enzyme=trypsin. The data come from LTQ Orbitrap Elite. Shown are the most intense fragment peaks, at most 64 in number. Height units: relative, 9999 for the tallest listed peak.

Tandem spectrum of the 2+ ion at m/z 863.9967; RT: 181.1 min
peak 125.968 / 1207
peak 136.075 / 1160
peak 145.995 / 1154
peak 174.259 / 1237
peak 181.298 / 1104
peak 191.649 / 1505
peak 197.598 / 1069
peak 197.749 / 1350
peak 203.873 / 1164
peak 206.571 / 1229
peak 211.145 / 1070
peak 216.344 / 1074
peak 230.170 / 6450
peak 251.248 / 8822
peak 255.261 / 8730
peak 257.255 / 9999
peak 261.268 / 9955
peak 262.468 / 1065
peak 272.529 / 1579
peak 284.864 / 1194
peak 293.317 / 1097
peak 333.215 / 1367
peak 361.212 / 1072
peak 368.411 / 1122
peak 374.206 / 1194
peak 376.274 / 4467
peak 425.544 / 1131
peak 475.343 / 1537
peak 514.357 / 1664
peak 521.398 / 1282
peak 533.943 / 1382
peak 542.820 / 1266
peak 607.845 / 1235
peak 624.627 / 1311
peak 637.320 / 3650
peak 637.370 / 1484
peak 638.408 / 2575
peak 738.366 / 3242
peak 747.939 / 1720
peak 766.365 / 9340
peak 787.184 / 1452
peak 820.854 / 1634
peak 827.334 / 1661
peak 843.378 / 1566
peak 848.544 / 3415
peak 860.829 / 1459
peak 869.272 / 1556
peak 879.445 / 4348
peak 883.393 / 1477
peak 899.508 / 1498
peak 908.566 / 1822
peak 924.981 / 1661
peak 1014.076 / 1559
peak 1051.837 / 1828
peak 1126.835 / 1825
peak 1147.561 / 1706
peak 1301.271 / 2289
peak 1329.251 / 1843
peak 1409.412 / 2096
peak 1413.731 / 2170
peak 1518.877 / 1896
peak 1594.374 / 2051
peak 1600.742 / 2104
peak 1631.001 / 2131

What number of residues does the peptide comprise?
A total of 10 residues.

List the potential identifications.
[TMT6plex]-MFEEIPIYVK[TMT6plex]
P(correct): 0.99

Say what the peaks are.
136.075 -> immonium Y | 230.170 -> cleaved tag | 333.215 -> a1 | 361.212 -> b1 | 374.206 -> internal-PIY | 376.274 -> y1 | 475.343 -> y2 | 637.320 -> b3 | 638.408 -> y3 | 738.366 -> a4 | 766.365 -> b4 | 848.544 -> y5 | 879.445 -> b5